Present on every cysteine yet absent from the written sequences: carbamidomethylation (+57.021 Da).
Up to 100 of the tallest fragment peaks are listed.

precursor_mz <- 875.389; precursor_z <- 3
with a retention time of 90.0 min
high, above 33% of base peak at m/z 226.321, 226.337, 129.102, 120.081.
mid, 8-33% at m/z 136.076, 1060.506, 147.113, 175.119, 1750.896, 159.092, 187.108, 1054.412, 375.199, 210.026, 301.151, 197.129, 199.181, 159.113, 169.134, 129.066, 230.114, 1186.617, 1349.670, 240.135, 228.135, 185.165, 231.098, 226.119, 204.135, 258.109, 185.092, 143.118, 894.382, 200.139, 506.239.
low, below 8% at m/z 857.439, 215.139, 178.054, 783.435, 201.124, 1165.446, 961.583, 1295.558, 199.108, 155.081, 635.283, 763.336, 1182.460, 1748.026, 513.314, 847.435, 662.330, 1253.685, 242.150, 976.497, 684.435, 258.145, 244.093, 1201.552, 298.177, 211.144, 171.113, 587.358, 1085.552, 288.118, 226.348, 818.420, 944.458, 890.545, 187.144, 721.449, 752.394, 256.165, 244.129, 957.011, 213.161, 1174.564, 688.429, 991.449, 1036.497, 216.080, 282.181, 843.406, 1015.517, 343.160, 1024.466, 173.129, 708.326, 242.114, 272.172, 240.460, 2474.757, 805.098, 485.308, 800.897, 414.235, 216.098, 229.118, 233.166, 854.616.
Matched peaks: 147.113 y1 +K, 204.135 y2 +G, 375.199 y4 +GN, 506.239 y5 +M, 635.283 y6 +E, 763.336 y7 +Q, 894.382 y8 +M, 1054.412 y9 +C, 1182.460 y10 +Q, 1295.558 y11 +I, 187.108 b2 +SV, 301.151 b3 +N, 414.235 b4 +L, 843.406 b7 +DQW, 944.458 b8 +T, 1201.552 b10 +QE, 129.102 y1-H2O, 1165.446 y10-NH3, 159.113 a2, 159.092 imm. W
Rank 1: SVNLDQWTQEQIQCMQEMGNGK
P(correct): 99%
Alternatives: none close
Molecular formula: C107H170N32O39S3 | Intensity explained: 23% | Source protein: Small ArfGAP2 (Smap2, A0A8J8XM71) | Protein positions: 67-88

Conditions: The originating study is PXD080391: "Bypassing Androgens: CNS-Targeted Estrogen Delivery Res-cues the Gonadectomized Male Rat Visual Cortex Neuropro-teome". The sample comes from Rattus norvegicus. Enzyme: trypsin. MS/MS acquired on Orbitrap Exploris 480.